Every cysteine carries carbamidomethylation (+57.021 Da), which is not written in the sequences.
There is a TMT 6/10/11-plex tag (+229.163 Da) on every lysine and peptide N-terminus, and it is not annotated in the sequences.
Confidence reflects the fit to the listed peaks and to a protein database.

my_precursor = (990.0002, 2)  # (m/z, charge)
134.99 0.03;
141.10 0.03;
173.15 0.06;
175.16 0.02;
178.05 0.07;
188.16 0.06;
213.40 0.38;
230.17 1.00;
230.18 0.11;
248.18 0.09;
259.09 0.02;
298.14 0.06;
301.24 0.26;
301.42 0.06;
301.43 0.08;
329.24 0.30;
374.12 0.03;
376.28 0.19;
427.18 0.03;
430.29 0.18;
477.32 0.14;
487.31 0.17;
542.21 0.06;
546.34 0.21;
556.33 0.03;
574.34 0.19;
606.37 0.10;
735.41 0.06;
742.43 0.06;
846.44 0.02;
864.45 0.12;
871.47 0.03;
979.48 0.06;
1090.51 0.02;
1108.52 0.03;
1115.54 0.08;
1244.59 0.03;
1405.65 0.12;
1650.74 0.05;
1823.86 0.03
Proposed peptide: VTGSPAEEDEEETK, secure, 99%
Mods: only the fixed ones
Monoisotopic mass: 1977.9784 Da
Precursor error: +3.7 ppm
Intensity explained: 78%
Bonds covered: 12 of 13
Taxon: Mus musculus
Measured neutral mass: 1977.986 Da
Order taken from the database: P5-A6
Assigned peaks: 230.17: tag ion; 329.24: b1; 301.24: a1; 546.34: a4; 376.28: y1; 574.34: b4; 430.29: b2; 487.31: b3; 477.32: y2; 1405.65: y10; 864.45: y5; 606.37: y3; 1115.54: b9; 735.41: y4; 979.48: y6; 742.43: b6; 298.14: internal-PAE; 542.21: internal-PAEED; 1650.74: y13; 556.33: b4-H2O; 427.18: internal-PAEE; 871.47: b7; 1108.52: y7; 1244.59: b10; 374.12: internal-EED; 1090.51: y7-H2O; 259.09: internal-EE; 846.44: y5-H2O

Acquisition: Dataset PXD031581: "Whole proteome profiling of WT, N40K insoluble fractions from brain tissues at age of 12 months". Sample organism: Mus musculus. Sample conditions: run type: fraction series; material: hippocampus; time: 12 months of age; extract: RIPA-insoluble fraction (8 M urea, 2% SDS); tmt mix: wild type and N40K transgenic; fraction: 15. Proteolytic enzyme: trypsin. Setup: Q Exactive HF, HCD.